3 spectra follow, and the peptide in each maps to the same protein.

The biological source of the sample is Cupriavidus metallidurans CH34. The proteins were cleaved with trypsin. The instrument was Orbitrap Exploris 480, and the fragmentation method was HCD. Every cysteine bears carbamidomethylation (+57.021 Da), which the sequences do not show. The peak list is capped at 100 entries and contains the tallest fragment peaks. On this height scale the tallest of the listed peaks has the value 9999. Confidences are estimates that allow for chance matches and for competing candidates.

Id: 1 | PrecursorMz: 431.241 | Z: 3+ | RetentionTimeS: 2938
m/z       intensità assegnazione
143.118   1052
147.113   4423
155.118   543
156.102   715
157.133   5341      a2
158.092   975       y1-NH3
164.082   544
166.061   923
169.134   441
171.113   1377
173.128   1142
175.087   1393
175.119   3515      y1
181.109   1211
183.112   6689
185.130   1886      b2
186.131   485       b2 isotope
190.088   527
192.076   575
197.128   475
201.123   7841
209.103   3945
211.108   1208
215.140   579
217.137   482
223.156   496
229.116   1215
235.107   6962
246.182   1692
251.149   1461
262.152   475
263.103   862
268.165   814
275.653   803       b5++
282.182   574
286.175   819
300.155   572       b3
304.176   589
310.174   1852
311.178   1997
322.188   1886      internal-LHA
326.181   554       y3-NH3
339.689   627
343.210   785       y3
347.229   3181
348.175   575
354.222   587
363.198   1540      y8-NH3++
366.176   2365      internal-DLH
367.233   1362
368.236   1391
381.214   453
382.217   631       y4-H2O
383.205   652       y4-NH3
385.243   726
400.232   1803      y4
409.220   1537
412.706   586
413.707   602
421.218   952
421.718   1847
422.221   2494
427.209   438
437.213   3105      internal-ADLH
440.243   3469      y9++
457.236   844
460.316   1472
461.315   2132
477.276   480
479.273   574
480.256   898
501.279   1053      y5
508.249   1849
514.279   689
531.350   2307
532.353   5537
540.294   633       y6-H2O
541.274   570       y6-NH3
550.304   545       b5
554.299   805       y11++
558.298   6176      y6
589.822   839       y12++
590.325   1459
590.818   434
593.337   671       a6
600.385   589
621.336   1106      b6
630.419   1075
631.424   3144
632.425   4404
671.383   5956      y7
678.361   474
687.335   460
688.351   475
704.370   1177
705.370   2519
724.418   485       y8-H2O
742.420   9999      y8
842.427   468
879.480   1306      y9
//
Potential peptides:
1) LADLHAIGTGPAR - 0.99
Probably co-isolated: EVVAITVK (2+), giving y1 = 147.113; b2 = 229.116; y2 = 246.182; y3 = 347.229; y4 = 460.316; y5 = 531.350; y6 = 630.419

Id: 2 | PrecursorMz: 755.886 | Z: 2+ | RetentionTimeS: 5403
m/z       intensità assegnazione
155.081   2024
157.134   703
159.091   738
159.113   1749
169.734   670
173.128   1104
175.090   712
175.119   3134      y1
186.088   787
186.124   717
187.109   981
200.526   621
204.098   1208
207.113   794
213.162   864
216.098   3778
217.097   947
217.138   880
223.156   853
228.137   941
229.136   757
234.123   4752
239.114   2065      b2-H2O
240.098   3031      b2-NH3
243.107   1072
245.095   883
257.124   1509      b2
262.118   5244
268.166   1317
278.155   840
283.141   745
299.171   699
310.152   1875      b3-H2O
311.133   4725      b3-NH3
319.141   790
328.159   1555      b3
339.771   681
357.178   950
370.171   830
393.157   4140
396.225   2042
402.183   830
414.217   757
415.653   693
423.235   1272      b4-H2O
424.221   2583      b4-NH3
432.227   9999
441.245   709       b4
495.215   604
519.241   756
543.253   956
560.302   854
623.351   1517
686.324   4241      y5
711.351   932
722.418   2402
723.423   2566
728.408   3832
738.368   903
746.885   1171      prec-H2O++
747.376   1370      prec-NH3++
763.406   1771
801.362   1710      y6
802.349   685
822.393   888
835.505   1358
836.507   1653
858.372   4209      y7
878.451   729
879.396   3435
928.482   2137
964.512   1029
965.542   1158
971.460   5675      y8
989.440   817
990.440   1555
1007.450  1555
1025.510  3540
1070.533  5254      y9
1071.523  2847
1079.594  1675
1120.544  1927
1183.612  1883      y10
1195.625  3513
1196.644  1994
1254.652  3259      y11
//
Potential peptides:
1) QQAIVLGDFSNYR - 0.99

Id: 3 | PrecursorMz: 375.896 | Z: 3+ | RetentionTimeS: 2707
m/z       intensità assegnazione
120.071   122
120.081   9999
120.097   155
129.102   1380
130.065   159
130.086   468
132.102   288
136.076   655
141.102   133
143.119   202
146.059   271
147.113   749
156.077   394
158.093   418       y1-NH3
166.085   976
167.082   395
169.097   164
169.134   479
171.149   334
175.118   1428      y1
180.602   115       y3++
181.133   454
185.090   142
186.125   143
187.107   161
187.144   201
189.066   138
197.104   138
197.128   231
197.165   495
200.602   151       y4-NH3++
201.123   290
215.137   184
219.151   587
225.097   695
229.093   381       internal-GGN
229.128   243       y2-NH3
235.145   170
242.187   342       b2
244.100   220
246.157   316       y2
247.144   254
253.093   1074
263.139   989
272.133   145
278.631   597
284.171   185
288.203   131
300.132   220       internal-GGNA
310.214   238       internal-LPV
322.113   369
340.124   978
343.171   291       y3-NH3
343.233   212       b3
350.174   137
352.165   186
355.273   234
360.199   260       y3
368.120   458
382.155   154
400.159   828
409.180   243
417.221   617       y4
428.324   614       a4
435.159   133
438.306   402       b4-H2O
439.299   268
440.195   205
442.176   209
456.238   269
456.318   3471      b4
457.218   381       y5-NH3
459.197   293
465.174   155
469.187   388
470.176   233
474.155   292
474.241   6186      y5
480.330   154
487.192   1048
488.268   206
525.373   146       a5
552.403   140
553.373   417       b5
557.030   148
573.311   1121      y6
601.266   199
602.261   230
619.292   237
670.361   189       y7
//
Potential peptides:
1) KLTLPVGGNAR - 0.99

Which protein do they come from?
L,D-carboxypeptidase A (ldcA, Q1LN19).

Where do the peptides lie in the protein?
LADLHAIGTGPAR (57-69), QQAIVLGDFSNYR (229-241), KLTLPVGGNAR (278-288).

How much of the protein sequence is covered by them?
Covered: 37 of 306 residues = 12%.